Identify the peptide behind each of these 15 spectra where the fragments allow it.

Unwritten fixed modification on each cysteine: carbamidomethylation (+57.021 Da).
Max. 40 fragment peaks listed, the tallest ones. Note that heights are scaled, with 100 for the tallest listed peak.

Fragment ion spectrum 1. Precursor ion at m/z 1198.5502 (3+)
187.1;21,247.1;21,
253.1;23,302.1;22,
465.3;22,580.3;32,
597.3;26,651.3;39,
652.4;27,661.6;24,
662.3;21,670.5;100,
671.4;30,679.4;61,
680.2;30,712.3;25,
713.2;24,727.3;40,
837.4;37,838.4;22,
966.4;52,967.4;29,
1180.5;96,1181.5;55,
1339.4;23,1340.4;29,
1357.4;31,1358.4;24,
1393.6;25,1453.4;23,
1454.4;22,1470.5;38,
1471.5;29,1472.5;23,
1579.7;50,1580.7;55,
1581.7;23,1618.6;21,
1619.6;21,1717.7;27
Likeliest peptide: none found

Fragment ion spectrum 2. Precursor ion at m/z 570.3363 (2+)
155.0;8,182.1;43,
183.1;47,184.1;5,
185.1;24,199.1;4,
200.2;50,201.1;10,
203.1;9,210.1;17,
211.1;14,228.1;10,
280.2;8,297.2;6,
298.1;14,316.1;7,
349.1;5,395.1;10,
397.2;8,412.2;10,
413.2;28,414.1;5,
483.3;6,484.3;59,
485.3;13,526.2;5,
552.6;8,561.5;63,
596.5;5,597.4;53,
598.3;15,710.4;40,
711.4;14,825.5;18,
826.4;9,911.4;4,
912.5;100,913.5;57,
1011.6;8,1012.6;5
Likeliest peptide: QVSDLISVLR[+10.0083]
Estimated confidence: 99%
PTMs: a heavy SILAC label on R10
Elemental formula: C43[13C]6H88N10[15N]4O16
Protein's organism: Homo sapiens
Identified fragments:
185.1  y1
397.2  y3
484.3  y4
597.4  y5
710.4  y6
825.5  y7
912.5  y8
1011.6  y9
228.1  b2
280.2  y2-H2O
210.1  b2-H2O
297.2  b3-H2O
412.2  b4-H2O
413.2  b4-NH3
526.2  b5-NH3
200.2  a2
298.1  b3-NH3 or y2
561.5  precursor-H2O(2+)
414.1  b4-NH3 13C
485.3  y4 13C
598.3  y5 13C
711.4  y6 13C
826.4  y7 13C
913.5  y8 13C
1012.6  y9 13C

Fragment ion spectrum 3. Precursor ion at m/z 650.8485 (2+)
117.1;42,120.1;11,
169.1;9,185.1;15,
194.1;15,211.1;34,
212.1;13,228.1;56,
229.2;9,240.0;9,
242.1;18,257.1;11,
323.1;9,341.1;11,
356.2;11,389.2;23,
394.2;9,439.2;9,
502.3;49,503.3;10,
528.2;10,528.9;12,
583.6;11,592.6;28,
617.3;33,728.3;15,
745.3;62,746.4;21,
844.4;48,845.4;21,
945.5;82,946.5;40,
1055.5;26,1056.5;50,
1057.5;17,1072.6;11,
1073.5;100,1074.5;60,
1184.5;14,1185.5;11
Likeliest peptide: VQQTVQDLFGR[+10.0083]
Estimated confidence: 99%
PTMs: a heavy SILAC label on R11
Elemental formula: C50[13C]6H91N13[15N]4O18
Protein's organism: Homo sapiens
Identified fragments:
185.1  y1
242.1  y2
389.2  y3
502.3  y4
617.3  y5
745.3  y6
844.4  y7
945.5  y8
1073.5  y9
228.1  b2
356.2  b3
728.3  y6-NH3
1055.5  y9-H2O
1056.5  y9-NH3
1184.5  y10-NH3
211.1  b2-NH3
439.2  b4-H2O
528.2  y9-H2O(2+) or a5
120.1  F immonium
503.3  y4 13C
746.4  y6 13C
845.4  y7 13C
946.5  y8 13C
1057.5  y9-NH3 13C
1074.5  y9 13C
1185.5  y10-NH3 13C

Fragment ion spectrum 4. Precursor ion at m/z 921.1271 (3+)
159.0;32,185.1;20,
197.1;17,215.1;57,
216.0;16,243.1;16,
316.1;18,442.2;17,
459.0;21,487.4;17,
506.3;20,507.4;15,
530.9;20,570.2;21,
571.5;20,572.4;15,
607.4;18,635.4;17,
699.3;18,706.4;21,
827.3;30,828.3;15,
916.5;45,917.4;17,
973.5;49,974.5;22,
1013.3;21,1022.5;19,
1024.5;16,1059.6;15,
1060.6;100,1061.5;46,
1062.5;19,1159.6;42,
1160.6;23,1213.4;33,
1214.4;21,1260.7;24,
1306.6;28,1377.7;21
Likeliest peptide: unidentified

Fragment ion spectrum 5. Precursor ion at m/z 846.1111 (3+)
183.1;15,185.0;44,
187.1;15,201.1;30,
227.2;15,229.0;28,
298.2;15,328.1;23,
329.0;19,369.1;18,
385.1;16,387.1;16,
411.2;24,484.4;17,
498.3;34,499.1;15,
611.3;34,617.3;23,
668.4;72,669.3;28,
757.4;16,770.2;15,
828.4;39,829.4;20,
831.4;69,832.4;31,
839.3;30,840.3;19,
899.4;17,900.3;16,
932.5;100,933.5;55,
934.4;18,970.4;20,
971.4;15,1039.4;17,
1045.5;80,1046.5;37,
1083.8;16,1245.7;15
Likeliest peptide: AEQQEELAASFSSLLTYGLSLIR[+10.0083]
Estimated confidence: 99%
PTMs: a heavy SILAC label on R23
Elemental formula: C106[13C]6H180N24[15N]4O38
Protein's organism: Homo sapiens
Identified fragments:
185.0  y1
298.2  y2
411.2  y3
498.3  y4
611.3  y5
668.4  y6
831.4  y7
932.5  y8
1045.5  y9
1245.7  y11
201.1  b2
229.0  b4(2+)
828.4  b7
899.4  b8
970.4  b9
183.1  b2-H2O
1039.4  b10-H2O
499.1  y4 13C
669.3  y6 13C
829.4  b7 13C
832.4  y7 13C
933.5  y8 13C
971.4  b9 13C
1046.5  y9 13C

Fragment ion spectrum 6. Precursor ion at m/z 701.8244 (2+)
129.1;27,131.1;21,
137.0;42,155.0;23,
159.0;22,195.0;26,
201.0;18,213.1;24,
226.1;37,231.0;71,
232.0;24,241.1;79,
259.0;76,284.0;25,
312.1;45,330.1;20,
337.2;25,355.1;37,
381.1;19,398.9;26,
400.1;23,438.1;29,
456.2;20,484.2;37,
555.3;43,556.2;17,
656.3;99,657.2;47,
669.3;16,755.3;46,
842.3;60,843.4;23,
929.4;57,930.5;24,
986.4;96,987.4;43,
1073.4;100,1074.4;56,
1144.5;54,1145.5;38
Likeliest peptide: EEASGSSVTAEEAK[+8.0142]
Estimated confidence: 99%
PTMs: a heavy SILAC label on K14
Elemental formula: C49[13C]6H91N13[15N]2O27
Protein's organism: Homo sapiens
Identified fragments:
155.0  y1
226.1  y2
355.1  y3
484.2  y4
555.3  y5
656.3  y6
755.3  y7
842.3  y8
929.4  y9
986.4  y10
1073.4  y11
1144.5  y12
259.0  b2
330.1  b3
137.0  y1-H2O
337.2  y3-H2O
241.1  b2-H2O
312.1  b3-H2O
231.0  a2
456.2  b5-H2O or y9-H2O(2+)
556.2  y5 13C
657.2  y6 13C
843.4  y8 13C
930.5  y9 13C
987.4  y10 13C
1074.4  y11 13C
1145.5  y12 13C

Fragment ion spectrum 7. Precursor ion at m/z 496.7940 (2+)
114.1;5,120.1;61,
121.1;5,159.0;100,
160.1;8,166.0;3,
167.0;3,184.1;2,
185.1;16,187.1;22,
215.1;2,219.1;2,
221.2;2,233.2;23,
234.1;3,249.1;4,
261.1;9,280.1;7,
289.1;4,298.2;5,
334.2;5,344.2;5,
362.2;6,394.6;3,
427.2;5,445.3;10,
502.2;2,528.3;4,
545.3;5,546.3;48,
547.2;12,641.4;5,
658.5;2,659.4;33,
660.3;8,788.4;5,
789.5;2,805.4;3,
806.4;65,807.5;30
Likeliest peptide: SVFLTFLR[+10.0083]
Estimated confidence: 99%
PTMs: a heavy SILAC label on R8
Elemental formula: C42[13C]6H75N7[15N]4O11
Protein's organism: Homo sapiens
Identified fragments:
185.1  y1
298.2  y2
445.3  y3
546.3  y4
659.4  y5
806.4  y6
187.1  b2
334.2  b3
167.0  y1-H2O
280.1  y2-H2O
427.2  y3-H2O
528.3  y4-H2O
641.4  y5-H2O
788.4  y6-H2O
159.0  a2
120.1  F immonium
547.2  y4 13C
660.3  y5 13C
807.5  y6 13C

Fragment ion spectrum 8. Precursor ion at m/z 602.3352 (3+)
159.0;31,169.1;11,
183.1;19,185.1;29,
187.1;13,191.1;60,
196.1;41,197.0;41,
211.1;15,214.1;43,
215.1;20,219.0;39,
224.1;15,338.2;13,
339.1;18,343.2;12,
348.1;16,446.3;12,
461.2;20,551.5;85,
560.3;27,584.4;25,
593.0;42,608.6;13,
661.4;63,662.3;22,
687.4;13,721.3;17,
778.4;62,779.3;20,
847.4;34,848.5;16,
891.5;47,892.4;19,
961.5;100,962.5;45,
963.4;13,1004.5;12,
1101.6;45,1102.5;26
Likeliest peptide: AFLTGVDPILGHQLSAR[+10.0083]
Estimated confidence: 99%
PTMs: a heavy SILAC label on R17
Elemental formula: C75[13C]6H131N19[15N]4O23
Protein's organism: Homo sapiens
Identified fragments:
185.1  y1
343.2  y3
584.4  y5
721.3  y6
778.4  y7
891.5  y8
446.3  y8(2+)
1004.5  y9
1101.6  y10
551.5  y10(2+)
219.0  b2
191.1  a2
779.3  y7 13C
892.4  y8 13C
1102.5  y10 13C

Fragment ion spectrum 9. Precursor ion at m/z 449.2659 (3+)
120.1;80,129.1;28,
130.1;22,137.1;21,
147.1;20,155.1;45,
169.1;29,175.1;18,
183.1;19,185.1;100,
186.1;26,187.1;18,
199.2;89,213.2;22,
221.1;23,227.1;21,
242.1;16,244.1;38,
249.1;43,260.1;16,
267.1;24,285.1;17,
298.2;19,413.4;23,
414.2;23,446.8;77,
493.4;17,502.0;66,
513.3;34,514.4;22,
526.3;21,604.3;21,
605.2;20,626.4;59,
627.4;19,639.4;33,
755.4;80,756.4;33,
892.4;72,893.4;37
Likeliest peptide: LLVQHEINTLR[+10.0083]
Estimated confidence: 99%
PTMs: a heavy SILAC label on R11
Elemental formula: C53[13C]6H102N14[15N]4O17
Identified fragments:
185.1  y1
298.2  y2
513.3  y4
626.4  y5
755.4  y6
892.4  y7
446.8  y7(2+)
227.1  b2
199.2  a2
627.4  y5 13C
756.4  y6 13C
893.4  y7 13C

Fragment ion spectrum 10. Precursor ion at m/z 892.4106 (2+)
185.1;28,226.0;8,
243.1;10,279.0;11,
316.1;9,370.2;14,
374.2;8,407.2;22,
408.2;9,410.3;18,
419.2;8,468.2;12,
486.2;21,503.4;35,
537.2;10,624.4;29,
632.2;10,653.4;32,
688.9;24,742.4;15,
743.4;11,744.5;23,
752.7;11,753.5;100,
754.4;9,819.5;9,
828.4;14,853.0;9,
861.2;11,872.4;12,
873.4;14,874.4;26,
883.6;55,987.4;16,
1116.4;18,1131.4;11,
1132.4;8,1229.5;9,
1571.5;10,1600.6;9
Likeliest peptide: YDEELEGER[+10.0083]PHSFR[+10.0083]
Estimated confidence: 99%
PTMs: a heavy SILAC label on R9 and a heavy SILAC label on R14
Elemental formula: C64[13C]12H110N14[15N]8O27
Protein's organism: Homo sapiens
Identified fragments:
185.1  y1
419.2  y3
653.4  y5
819.5  y6
503.4  y8(2+)
624.4  y10(2+)
688.9  y11(2+)
753.5  y12(2+)
279.0  b2
537.2  b4
1131.4  b9
987.4  y8-H2O
1116.4  y9-H2O
744.5  y12-H2O(2+)
632.2  b5-H2O
883.6  precursor-H2O(2+)
1132.4  b9 13C

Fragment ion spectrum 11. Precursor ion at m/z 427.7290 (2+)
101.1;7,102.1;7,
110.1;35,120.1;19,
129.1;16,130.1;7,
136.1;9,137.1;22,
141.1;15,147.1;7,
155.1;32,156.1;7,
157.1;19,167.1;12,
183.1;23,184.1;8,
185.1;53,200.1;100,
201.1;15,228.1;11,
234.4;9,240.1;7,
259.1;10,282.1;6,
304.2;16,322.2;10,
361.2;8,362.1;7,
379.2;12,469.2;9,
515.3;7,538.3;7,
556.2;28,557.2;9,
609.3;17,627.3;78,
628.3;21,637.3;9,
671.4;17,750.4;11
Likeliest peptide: NIASFHR[+10.0083]
Estimated confidence: 99%
PTMs: a heavy SILAC label on R7
Elemental formula: C31[13C]6H57N9[15N]4O10
Protein's organism: Homo sapiens
Identified fragments:
185.1  y1
322.2  y2
469.2  y3
556.2  y4
627.3  y5
228.1  b2
167.1  y1-H2O
304.2  y2-H2O
538.3  y4-H2O
609.3  y5-H2O
282.1  b3-NH3
515.3  b5-H2O
200.1  a2
110.1  H immonium
120.1  F immonium
557.2  y4 13C
628.3  y5 13C

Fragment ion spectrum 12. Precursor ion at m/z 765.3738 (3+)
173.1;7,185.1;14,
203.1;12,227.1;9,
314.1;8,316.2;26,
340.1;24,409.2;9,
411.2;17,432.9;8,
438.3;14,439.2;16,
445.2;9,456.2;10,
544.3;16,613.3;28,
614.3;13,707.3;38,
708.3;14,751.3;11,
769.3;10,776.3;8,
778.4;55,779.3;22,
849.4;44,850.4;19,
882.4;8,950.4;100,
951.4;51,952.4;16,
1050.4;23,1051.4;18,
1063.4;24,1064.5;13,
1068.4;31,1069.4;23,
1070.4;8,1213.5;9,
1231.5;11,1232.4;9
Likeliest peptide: QPMVPESLADYITAAYVEMR[+10.0083]
Estimated confidence: 99%
PTMs: a heavy SILAC label on R20
Elemental formula: C95[13C]6H158N20[15N]4O32S2
Protein's organism: Homo sapiens
Identified fragments:
185.1  y1
316.2  y2
445.2  y3
544.3  y4
707.3  y5
778.4  y6
849.4  y7
950.4  y8
1063.4  y9
456.2  b4
769.3  b7
882.4  b8
1068.4  b10
1231.5  b11
340.1  b3-NH3
438.3  b4-H2O
439.2  b4-NH3
751.3  b7-H2O
1050.4  b10-H2O
708.3  y5 13C
779.3  y6 13C
850.4  y7 13C
951.4  y8 13C
1051.4  b10-H2O 13C
1064.5  y9 13C
1069.4  b10 13C
1232.4  b11 13C

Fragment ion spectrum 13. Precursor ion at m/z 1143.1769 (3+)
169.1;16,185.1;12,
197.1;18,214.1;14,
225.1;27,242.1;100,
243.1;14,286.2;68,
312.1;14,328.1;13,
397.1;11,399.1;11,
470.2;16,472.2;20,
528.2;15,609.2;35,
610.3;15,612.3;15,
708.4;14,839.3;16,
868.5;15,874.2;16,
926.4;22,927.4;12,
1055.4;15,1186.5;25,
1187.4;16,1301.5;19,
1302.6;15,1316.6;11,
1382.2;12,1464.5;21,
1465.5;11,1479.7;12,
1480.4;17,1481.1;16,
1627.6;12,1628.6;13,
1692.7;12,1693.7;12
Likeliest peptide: LQIDPVMAETLQMSQDYYDMESMVHADTR[+10.0083]
Estimated confidence: 99%
PTMs: a heavy SILAC label on R29
Elemental formula: C138[13C]6H225N33[15N]4O51S4
Protein's organism: Homo sapiens
Identified fragments:
185.1  y1
286.2  y2
472.2  y4
609.2  y5
708.4  y6
839.3  y7
926.4  y8
1055.4  y9
528.2  y9(2+)
1186.5  y10
1301.5  y11
1464.5  y12
1627.6  y13
1479.7  y25(2+)
242.1  b2
470.2  b4
399.1  b7(2+)
868.5  b8
225.1  b2-NH3
214.1  a2
610.3  y5 13C
927.4  y8 13C
1187.4  y10 13C
1302.6  y11 13C
1465.5  y12 13C
1628.6  y13 13C

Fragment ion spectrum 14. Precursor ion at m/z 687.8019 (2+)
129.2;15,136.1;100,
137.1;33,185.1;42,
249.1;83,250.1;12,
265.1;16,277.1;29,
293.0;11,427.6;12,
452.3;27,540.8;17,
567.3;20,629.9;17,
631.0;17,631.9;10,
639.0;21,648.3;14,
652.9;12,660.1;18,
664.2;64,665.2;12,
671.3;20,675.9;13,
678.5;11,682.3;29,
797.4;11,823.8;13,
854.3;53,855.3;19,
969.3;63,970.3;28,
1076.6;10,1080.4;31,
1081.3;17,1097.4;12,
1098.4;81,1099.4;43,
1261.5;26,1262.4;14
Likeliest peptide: IYEDGDDDMK[+8.0142]R[+10.0083]
Estimated confidence: 99%
PTMs: a heavy SILAC label on K10 and a heavy SILAC label on R11
Elemental formula: C43[13C]12H85N9[15N]6O23S
Protein's organism: Homo sapiens
Identified fragments:
185.1  y1
452.3  y3
567.3  y4
682.3  y5
797.4  y6
854.3  y7
427.6  y7(2+)
969.3  y8
1098.4  y9
1261.5  y10
277.1  b2
540.8  y9-H2O(2+)
249.1  a2
136.1  Y immonium
855.3  y7 13C
970.3  y8 13C
1099.4  y9 13C
1262.4  y10 13C

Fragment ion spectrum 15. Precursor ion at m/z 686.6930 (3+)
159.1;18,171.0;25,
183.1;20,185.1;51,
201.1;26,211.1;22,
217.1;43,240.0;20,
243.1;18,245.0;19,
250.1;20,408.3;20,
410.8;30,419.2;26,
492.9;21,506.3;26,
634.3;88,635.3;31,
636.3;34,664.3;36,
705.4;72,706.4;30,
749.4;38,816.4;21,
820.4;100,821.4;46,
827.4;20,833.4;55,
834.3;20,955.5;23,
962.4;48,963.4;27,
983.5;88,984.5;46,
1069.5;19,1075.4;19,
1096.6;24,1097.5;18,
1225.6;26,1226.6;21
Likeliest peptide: GR[+10.0083]PDSLLAYLEQAGASPHR[+10.0083]
Estimated confidence: 99%
PTMs: a heavy SILAC label on R2 and a heavy SILAC label on R19
Elemental formula: C76[13C]12H140N20[15N]8O28
Protein's organism: Homo sapiens
Identified fragments:
185.1  y1
506.3  y4
634.3  y6
705.4  y7
833.4  y8
962.4  y9
1075.4  y10
636.3  b6
749.4  b7
410.8  b8(2+)
983.5  b9
1096.6  b10
1225.6  b11
816.4  y8-NH3
419.2  y3 or b4-NH3
820.4  b8 or b16(2+)
635.3  y6 13C
706.4  y7 13C
834.3  y8 13C
963.4  y9 13C
984.5  b9 13C
1097.5  b10 13C
1226.6  b11 13C

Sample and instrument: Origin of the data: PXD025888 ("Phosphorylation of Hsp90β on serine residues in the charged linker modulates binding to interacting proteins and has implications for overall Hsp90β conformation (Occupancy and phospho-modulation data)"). Organism of origin: Homo sapiens. Spectrometer: Orbitrap Fusion. MS2 resolution: low (0.5 m/z tolerance).